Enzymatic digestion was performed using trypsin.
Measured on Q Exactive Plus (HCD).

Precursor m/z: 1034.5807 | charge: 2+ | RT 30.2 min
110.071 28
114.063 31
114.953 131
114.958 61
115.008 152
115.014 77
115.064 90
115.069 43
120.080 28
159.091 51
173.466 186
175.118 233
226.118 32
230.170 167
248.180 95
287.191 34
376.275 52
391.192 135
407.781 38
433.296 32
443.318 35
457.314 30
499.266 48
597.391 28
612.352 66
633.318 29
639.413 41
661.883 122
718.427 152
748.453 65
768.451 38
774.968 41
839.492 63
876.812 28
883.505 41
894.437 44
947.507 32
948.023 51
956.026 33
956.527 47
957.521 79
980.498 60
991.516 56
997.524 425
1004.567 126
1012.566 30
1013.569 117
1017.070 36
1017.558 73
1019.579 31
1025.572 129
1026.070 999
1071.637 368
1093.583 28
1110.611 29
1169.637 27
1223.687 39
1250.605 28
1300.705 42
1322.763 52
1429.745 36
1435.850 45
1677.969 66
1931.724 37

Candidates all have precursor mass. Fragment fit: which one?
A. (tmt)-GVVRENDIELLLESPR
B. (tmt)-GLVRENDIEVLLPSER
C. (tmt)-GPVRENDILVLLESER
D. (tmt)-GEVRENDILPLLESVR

Option C. Series b and y, matched ions: 3 for A, 6 for B, 20 for C and 2 for D.

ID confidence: 0.99
Matched peaks: y1 at 175.118, tag ion at 230.170, b1 at 287.191, y3 at 391.192, b9²⁺ at 612.352, y5 at 633.318, b4 at 639.413, b10²⁺ at 661.883, b11²⁺ at 718.427, b5 at 768.451, b12²⁺ at 774.968, b13²⁺ at 839.492, b7-NH3 at 980.498, b7 at 997.524, precursor-H2O²⁺ at 1025.572, precursor-NH3²⁺ at 1026.070, y9 at 1071.637, b8-NH3 at 1093.583, b8 at 1110.611, y10-NH3 at 1169.637, b9 at 1223.687, y11 at 1300.705, b10 at 1322.763, y12 at 1429.745, b11 at 1435.850, b13 at 1677.969